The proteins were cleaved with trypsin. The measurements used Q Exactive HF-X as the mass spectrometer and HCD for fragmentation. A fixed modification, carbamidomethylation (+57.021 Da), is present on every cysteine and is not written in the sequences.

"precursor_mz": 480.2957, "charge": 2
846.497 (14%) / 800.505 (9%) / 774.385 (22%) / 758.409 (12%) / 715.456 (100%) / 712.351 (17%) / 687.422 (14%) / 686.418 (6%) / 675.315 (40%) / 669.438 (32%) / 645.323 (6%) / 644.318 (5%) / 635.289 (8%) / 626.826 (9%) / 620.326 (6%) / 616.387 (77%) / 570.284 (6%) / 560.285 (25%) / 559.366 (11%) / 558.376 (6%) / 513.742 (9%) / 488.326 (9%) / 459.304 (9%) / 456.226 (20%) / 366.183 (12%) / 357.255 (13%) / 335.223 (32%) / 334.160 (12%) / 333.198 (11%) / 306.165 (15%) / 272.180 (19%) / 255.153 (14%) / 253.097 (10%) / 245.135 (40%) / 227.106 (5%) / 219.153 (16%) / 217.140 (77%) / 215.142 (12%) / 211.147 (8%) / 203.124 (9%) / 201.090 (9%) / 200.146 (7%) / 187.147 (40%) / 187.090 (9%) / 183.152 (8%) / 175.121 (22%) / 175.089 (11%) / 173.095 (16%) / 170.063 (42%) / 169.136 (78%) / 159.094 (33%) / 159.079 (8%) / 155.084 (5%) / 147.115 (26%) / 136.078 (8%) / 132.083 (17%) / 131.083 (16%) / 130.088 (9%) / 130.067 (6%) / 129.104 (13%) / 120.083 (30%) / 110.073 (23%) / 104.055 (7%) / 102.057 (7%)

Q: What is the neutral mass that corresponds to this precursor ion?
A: 958.577 Da, found by subtracting 1.00728 from the m/z and multiplying the difference by 2.

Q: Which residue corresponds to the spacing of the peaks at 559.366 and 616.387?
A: The observed gap, 57.021, agrees with the residue mass of glycine (G), 57.021.

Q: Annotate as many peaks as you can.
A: 175.121 y1 +R; 488.326 y4 +TIV; 559.366 y5 +A; 616.387 y6 +G; 715.456 y7 +V; 846.497 y8 +M; 245.135 b2 +LM; 217.140 a2; 104.055 Imm-M

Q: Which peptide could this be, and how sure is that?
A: LMVGATIVR (confident, 99%)

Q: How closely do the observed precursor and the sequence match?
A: The deviation from the calculated m/z of 480.2890 is +14.0 ppm.

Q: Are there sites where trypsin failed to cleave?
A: None were missed.

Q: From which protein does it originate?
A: ComE operon protein 2 (BTBSAS_110022, A0A291KHQ2, Brochothrix thermosphacta), residues 26 to 34.